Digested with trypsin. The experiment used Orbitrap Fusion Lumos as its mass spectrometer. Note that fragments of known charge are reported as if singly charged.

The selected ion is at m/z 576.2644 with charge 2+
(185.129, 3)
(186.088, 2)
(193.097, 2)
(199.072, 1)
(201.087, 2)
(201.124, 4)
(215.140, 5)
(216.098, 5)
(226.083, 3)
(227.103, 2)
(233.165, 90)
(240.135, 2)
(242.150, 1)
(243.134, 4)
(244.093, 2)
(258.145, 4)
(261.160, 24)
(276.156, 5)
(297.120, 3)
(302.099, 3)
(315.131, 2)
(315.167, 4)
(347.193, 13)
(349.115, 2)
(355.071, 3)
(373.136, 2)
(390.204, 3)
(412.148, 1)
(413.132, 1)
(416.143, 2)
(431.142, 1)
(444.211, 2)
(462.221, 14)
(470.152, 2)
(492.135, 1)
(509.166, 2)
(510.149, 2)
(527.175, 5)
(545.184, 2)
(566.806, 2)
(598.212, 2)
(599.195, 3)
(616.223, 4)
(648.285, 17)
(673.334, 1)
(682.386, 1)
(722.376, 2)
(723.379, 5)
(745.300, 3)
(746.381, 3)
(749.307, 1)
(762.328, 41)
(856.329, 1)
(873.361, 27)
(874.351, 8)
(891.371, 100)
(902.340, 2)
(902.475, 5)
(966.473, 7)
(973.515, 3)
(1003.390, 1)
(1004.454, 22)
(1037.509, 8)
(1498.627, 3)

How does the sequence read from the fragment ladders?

Precursor m/z 576.2644, charge 2+, neutral mass 1150.514 Da.

Start at 19.018 (water plus a proton) and follow the y series from the C-terminus:
y2 276.156: +257.138 = a gap consistent with E + K, or R + T
y3 347.193: +71.037 = A
y4 462.221: +115.028 = D
y(n) 648.285: +186.064 = a gap consistent with W, or A + D, or E + G
y(n) 762.328: +114.043 = N
y(n) 891.371: +129.043 = E
y(n) 1004.454: +113.083 = L/I
Intact peptide (MH+) less the final y ion: 147.07 = F

Beginning at a proton (1.007), read the b ions from the N-terminus:
b2 261.160: +260.153 = a gap consistent with F + L/I
b3 390.204: +129.044 = E

Combined: FLEN<gap 186.064>DA<gap 257.138>. These steps give only the mass of each gap. Each L may be isoleucine.

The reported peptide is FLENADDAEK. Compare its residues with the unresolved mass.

- AD: calculated 186.064, observed 186.064
- EK: calculated 257.138, observed 257.138
Total: 1150.514 Da calculated, 1150.514 Da from the precursor.

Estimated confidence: confident, 99%
Ion assignments: 186.09 -> internal-NA; 201.09 -> internal-AE; 215.14 -> internal-LE-CO; 216.10 -> internal-EN-CO; 226.08 -> internal-EN-H2O; 233.17 -> a2; 243.13 -> internal-LE; 244.09 -> internal-EN; 258.15 -> y2-H2O; 261.16 -> b2; 276.16 -> y2; 297.12 -> internal-ENA-H2O; 302.10 -> internal-ADD; 315.13 -> internal-ENA; 347.19 -> y3; 373.14 -> internal-ADDA; 390.20 -> b3; 416.14 -> internal-NADD; 431.14 -> internal-DDAE; 444.21 -> y4-H2O; 462.22 -> y4; 648.29 -> y6; 745.30 -> y7-NH3; 762.33 -> y7; 873.36 -> y8-H2O; 874.35 -> y8-NH3; 891.37 -> y8; 1004.45 -> y9